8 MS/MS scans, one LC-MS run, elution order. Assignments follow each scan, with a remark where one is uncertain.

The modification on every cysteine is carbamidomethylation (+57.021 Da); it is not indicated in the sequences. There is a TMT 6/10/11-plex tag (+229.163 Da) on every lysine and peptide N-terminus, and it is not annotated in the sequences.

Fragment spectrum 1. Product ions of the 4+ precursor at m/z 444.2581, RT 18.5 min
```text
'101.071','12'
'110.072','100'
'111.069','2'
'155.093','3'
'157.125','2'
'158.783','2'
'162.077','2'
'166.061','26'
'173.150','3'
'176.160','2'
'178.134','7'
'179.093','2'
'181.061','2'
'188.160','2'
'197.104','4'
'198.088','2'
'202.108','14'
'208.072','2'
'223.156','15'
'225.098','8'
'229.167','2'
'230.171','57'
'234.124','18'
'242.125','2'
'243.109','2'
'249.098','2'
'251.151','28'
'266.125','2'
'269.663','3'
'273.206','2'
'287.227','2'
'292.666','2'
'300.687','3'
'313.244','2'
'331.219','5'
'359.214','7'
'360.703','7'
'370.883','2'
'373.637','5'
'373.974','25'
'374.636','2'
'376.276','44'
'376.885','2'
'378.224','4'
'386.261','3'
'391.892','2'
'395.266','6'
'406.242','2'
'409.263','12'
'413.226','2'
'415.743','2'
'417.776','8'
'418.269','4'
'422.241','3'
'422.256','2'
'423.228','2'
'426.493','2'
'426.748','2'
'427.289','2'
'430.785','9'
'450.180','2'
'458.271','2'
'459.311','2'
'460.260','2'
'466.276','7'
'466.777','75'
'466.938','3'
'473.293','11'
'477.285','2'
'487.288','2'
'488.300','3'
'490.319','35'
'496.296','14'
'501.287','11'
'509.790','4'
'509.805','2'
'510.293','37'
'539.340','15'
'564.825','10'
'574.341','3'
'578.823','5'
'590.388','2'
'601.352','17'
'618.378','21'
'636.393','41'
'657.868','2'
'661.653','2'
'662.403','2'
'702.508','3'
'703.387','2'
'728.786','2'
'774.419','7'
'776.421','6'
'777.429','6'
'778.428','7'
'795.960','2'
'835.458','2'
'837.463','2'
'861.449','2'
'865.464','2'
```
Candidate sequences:
- ETKN[Deamidated]SHQNK (confident)
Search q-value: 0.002
Annotated peaks: H immonium 110.07, b4²⁺ 466.78, intact tag 230.17, y1 376.28, b5²⁺ 510.29, y2 490.32, y3 618.38, y3-NH3 601.35, b3²⁺ 409.26, Q immonium 101.07, y2-NH3 473.29, b5-H2O²⁺ 501.29, SH internal 225.10, b1 359.21, b6²⁺ 578.82, a1 331.22, y4²⁺ 378.22, SH-CO internal 197.10, TKN[Deamidated] internal 574.34, b2 460.26, HQ internal 266.13, TK internal 459.31, y5-NH3²⁺ 413.23, QN internal 243.11

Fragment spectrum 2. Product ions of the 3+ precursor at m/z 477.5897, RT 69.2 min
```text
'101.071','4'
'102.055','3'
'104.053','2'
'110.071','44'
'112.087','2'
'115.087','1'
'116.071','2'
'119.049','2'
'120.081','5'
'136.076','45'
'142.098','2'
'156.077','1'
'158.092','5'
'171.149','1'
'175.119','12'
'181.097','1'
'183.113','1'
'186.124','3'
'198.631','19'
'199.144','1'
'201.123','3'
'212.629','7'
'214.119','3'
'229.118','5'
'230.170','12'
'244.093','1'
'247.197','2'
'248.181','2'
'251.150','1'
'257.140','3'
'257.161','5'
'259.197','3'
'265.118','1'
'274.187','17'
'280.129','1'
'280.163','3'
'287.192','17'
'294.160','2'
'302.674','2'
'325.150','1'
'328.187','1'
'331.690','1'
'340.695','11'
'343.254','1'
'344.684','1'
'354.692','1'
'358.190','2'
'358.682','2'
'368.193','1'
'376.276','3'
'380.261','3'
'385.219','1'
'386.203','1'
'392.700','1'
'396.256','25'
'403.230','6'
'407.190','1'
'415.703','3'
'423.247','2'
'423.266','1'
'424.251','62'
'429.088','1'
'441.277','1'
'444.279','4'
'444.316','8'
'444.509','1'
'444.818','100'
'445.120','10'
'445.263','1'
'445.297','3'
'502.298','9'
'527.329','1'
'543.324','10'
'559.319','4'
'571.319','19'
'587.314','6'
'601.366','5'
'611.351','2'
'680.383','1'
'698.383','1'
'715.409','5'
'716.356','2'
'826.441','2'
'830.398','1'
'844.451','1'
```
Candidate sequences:
- GHYQ[Deamidated]NVVEVR (confident)
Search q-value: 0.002; Protein: Semenogelin-1 (SEMG1, P04279); Protein's organism: Homo sapiens
Annotated peaks: b2 424.25, Y immonium 136.08, H immonium 110.07, a2 396.26, b1 287.19, y2 274.19, y1 175.12, intact tag 230.17, y4 502.30, b2²⁺ 212.63, b3 587.31, y3 403.23, y1-NH3 158.09, y5 601.37, VE internal 229.12, y6 715.41, y2-NH3 257.16, a3 559.32, NV-CO internal 186.12, VE-CO internal 201.12, b5²⁺ 415.70, a1 259.20, NV internal 214.12, E immonium 102.06, b4²⁺ 358.68, b3²⁺ 294.16, R-NH3 immonium 112.09, b4 716.36, y7-H2O 826.44, Q[Deamidated]N internal 244.09, VVE internal 328.19, y3-NH3 386.20, b5 830.40, y7 844.45, y6-NH3 698.38, VV-CO internal 171.15, b5-NH3²⁺ 407.19, y3-H2O 385.22, VV internal 199.14

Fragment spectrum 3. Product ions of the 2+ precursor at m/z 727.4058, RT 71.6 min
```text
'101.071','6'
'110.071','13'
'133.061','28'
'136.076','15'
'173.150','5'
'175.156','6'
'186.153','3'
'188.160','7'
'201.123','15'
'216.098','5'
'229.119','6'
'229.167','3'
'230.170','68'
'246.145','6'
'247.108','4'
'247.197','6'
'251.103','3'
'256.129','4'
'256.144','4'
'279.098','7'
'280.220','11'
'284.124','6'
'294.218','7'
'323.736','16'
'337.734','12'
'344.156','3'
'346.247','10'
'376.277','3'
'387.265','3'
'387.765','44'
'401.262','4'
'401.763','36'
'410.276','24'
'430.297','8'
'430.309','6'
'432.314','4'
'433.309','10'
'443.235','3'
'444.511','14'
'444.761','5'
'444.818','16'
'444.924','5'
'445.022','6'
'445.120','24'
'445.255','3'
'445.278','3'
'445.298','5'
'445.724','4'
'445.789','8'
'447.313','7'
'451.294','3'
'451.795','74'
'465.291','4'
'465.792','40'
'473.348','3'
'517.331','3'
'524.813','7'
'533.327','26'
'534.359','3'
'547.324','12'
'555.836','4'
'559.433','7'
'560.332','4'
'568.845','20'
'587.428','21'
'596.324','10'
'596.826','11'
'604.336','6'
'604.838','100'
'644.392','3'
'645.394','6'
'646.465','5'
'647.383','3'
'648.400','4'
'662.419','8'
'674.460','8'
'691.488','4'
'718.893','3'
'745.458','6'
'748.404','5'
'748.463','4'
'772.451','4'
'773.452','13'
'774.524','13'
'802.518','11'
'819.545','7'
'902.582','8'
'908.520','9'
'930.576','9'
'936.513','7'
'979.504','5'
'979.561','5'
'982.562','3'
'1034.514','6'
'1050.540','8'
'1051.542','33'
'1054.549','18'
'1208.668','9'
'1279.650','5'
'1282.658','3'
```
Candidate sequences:
- KSQQYDLN (confident)
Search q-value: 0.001
Annotated peaks: b6²⁺ 604.84, intact tag 230.17, b4²⁺ 465.79, y1 133.06, b1 587.43, Y immonium 136.08, a3 774.52, b5²⁺ 547.32, b3 802.52, b6-NH3²⁺ iso1 596.83, b6-NH3²⁺ 596.32, b4 930.58, b6 1208.67, a4 902.58, b2 674.46, a1 559.43, Q immonium 101.07, y2 246.15, y2-NH3 229.12, a2 646.47, SQQ internal 344.16, precursor-NH3²⁺ 718.89

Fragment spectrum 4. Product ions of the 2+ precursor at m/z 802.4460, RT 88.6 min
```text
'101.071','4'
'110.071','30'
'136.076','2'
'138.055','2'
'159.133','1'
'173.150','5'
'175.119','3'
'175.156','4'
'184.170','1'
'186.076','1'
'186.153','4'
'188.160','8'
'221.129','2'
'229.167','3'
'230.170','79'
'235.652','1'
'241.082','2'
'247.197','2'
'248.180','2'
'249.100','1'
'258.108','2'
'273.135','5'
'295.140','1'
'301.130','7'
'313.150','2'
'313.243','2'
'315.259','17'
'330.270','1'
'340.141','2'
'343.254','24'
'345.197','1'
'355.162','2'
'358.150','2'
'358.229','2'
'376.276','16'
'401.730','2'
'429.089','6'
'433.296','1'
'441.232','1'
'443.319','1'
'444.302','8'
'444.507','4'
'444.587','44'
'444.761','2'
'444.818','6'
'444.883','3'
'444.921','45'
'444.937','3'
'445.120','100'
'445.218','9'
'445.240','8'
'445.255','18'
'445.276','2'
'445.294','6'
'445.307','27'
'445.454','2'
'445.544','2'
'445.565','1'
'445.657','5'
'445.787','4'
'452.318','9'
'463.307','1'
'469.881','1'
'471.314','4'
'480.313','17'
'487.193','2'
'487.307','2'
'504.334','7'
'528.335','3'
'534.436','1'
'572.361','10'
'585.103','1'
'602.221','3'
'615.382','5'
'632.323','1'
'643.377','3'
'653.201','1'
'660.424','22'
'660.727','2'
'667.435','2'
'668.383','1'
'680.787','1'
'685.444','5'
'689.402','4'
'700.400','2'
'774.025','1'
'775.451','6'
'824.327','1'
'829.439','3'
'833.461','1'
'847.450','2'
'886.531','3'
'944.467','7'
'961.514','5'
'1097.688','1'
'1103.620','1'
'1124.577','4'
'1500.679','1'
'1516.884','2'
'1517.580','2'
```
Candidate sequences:
- LHYGEN[Deamidated]GVQK (confident)
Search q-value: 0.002; Protein: Semenogelin-1 (SEMG1, P04279); Protein's organism: Homo sapiens
Annotated peaks: intact tag 230.17, H immonium 110.07, b1 343.25, y4 660.42, b2 480.31, a1 315.26, y1 376.28, a2 452.32, y2 504.33, b6 944.47, y5 775.45, a3 615.38, y7 961.51, Q immonium 101.07, y8 1124.58, b3 643.38, b5 829.44, y2-NH3 487.31, HYGE internal 487.19, Y immonium 136.08, b4 700.40, HYG internal 358.15

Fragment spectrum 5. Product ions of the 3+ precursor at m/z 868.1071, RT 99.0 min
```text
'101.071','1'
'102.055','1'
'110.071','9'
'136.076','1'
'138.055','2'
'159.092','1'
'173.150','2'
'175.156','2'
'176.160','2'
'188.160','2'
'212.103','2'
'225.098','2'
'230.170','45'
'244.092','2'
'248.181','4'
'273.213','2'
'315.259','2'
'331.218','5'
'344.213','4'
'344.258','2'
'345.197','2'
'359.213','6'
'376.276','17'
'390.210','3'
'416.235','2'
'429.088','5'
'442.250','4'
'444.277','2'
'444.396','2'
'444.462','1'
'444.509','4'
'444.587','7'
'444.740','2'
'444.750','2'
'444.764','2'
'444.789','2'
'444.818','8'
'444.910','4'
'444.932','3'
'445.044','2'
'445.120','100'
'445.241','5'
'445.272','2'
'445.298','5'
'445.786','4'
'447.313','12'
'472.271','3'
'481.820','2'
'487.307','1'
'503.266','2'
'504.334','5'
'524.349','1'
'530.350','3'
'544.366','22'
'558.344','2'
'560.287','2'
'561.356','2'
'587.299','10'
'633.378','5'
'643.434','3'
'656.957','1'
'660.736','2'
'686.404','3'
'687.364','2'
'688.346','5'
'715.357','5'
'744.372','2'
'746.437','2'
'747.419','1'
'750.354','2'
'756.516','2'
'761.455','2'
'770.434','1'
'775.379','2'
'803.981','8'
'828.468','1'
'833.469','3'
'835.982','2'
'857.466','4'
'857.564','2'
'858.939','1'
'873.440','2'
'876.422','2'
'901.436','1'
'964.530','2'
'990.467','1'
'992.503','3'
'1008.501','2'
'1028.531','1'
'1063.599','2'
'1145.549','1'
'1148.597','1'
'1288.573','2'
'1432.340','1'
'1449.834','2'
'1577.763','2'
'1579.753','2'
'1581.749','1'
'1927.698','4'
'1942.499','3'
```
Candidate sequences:
- GESGQSTNREQ[Deamidated]DLLSHEQK (likely)
- GESGQSTN[Deamidated]REQDLLSHEQK (unlikely)
Protein: Semenogelin-1 (SEMG1, P04279); Protein's organism: Homo sapiens
Annotated peaks for the first candidate: intact tag 230.17, y1 376.28, H immonium 110.07, y3 633.38, b5 688.35, y2 504.33, y5 857.47, b2 416.24, b4 560.29, b6 775.38, b3 503.27, b7 876.42, y4 770.43, Q immonium 101.07, b8 990.47, y2-NH3 487.31, E immonium 102.06

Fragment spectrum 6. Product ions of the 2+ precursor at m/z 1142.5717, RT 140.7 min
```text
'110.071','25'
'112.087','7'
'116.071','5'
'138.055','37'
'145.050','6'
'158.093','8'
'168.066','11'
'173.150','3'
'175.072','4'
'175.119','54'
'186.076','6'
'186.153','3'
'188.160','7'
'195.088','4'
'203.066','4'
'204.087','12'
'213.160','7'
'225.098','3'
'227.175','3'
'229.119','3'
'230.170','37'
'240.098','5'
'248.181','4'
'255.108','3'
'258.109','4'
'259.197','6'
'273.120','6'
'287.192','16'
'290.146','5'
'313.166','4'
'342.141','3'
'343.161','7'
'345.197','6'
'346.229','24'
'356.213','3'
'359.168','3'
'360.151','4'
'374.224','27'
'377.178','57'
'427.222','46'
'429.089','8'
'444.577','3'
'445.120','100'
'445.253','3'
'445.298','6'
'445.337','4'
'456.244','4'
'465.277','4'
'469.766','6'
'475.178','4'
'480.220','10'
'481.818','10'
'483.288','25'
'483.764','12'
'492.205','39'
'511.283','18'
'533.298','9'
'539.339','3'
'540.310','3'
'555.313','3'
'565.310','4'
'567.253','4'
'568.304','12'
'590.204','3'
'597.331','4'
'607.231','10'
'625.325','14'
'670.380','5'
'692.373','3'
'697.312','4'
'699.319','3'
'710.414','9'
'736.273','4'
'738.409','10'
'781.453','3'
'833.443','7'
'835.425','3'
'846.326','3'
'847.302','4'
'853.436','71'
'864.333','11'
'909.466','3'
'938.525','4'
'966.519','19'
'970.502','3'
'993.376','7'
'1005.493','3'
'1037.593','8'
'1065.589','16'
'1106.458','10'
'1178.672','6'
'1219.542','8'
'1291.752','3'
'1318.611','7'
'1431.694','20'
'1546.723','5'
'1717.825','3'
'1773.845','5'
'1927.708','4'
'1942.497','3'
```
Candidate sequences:
- GSHGGLDIVIIEQEDDSDR (confident)
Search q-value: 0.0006; Protein: Semenogelin-1 (SEMG1, P04279); Protein's organism: Homo sapiens
Annotated peaks: b7 853.44, y3 377.18, y1 175.12, y4 492.21, intact tag 230.17, b2 374.22, a3 483.29, H immonium 110.07, a2 346.23, y12 1431.69, b8 966.52, b3 511.28, b9 1065.59, b1 287.19, b5 625.33, b4 568.30, y7 864.33, y9 1106.46, y5 607.23, b6 738.41, a6 710.41, b9²⁺ 533.30, y1-NH3 158.09, y10 1219.54, a9 1037.59, y8 993.38, R-NH3 immonium 112.09, GGLD internal 343.16, IV internal 213.16, y11 1318.61, a1 259.20, y2-NH3 273.12, b10 1178.67, y16 1773.85, EQ-H2O internal 240.10, y2 290.15, y13 1546.72, a8 938.53, a5 597.33, y4-NH3 475.18, y6 736.27, HG internal 195.09, EQ internal 258.11, DS internal 203.07, y3-NH3 360.15, DS-CO internal 175.07, y7-NH3 847.30, b7-H2O 835.43, SH internal 225.10, a4 540.31, y7-H2O 846.33, b11 1291.75, y5-NH3 590.20, LD internal 229.12, y3-H2O 359.17, II internal 227.18, b2-H2O 356.21

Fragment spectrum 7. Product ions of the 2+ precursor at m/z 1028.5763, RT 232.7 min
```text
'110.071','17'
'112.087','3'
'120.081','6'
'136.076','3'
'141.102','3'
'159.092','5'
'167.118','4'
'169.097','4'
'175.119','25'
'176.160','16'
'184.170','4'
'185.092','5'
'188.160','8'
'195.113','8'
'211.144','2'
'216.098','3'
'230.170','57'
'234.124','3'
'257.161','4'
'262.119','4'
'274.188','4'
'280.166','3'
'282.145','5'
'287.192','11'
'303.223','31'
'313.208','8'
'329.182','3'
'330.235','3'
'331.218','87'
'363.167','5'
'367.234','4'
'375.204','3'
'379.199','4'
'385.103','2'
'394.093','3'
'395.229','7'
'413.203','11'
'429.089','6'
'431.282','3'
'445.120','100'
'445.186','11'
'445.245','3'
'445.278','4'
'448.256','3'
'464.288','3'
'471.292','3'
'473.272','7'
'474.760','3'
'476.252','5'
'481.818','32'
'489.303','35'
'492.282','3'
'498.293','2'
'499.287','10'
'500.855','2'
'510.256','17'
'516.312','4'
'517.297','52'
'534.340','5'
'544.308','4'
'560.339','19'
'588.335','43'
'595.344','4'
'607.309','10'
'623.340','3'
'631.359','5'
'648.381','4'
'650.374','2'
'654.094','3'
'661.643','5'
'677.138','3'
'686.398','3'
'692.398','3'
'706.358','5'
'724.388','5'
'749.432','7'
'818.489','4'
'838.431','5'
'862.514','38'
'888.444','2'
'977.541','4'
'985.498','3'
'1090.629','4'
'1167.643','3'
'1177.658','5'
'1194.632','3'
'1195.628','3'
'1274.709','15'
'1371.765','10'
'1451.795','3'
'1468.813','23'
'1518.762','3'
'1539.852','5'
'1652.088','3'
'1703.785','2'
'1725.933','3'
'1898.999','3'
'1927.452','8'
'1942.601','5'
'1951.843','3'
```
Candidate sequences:
- TWAPPPSIDLTNFLVR (confident)
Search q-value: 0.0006; Protein: Fibronectin (FN1, P02751); Protein's organism: Homo sapiens
Annotated peaks: b1 331.22, intact tag 230.17, b2 517.30, b3 588.34, y7 862.51, a2 489.30, a1 303.22, y1 175.12, y13 1468.81, a3 560.34, PPSID internal 510.26, y11 1274.71, PSID internal 413.20, y12 1371.77, b2-H2O 499.29, PPPSID internal 607.31, PP internal 195.11, y6 749.43, PPSI internal 395.23, F immonium 120.08, PS internal 185.09, y10 1177.66, PPS internal 282.15, y14 1539.85, y4 534.34, LTNF internal 476.25, y5-NH3 631.36, W immonium 159.09, TNF internal 363.17, y2-NH3 257.16, y5 648.38, NF internal 262.12, PP-CO internal 167.12, y8 977.54, PPPS internal 379.20, y9 1090.63, AP internal 169.10, y2 274.19, NFL internal 375.20, TN internal 216.10, AP-CO internal 141.10, NF-CO internal 234.12, PPPSI internal 492.28, y13-NH3 1451.80, b9 iso1 1195.63, y15 1725.93, b9 1194.63, PPSIDL internal 623.34, LTN internal 329.18, R-NH3 immonium 112.09

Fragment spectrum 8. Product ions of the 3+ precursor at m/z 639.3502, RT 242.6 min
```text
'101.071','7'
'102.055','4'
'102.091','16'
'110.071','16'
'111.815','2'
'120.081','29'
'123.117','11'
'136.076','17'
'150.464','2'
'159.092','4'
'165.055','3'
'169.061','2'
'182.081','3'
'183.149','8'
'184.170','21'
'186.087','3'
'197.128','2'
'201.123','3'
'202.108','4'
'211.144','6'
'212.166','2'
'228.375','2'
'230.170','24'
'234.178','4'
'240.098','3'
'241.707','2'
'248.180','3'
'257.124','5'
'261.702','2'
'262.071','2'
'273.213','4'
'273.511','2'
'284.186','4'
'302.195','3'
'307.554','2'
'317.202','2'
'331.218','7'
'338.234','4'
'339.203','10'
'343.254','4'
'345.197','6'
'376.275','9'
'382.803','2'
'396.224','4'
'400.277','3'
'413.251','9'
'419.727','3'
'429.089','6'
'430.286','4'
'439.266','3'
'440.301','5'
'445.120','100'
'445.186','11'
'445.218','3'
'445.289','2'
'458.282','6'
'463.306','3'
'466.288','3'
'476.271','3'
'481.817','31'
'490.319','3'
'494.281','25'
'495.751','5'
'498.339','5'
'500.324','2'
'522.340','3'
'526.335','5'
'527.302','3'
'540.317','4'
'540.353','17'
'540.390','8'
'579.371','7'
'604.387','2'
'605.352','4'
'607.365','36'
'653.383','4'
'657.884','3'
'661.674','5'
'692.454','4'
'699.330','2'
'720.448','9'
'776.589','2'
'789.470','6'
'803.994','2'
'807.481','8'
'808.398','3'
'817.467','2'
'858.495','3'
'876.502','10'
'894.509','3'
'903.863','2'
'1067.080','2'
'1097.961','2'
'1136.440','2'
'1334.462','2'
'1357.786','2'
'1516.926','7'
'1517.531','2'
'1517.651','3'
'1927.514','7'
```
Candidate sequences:
- TYLISSIPLQGAFNY (confident)
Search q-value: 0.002; Protein: Prolactin-inducible protein (PIP, P12273); Protein's organism: Homo sapiens
Annotated peaks: b3 607.37, F immonium 120.08, b2 494.28, intact tag 230.17, Y immonium 136.08, b6-H2O 876.50, PLQ internal 339.20, b4 720.45, b5 807.48, b1 331.22, a3 579.37, Q immonium 101.07, b5-H2O 789.47, QGA internal 257.12, a4 692.45, PLQG internal 396.22, b6 894.51, y1 182.08, a2 466.29, b2-H2O 476.27

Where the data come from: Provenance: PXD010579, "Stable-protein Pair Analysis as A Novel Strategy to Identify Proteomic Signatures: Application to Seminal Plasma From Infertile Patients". The sample originates from Homo sapiens. Experimental condition: material: seminal plasma. Peptides were generated by digestion with trypsin. Instrument and fragmentation method: LTQ Orbitrap Velos, HCD.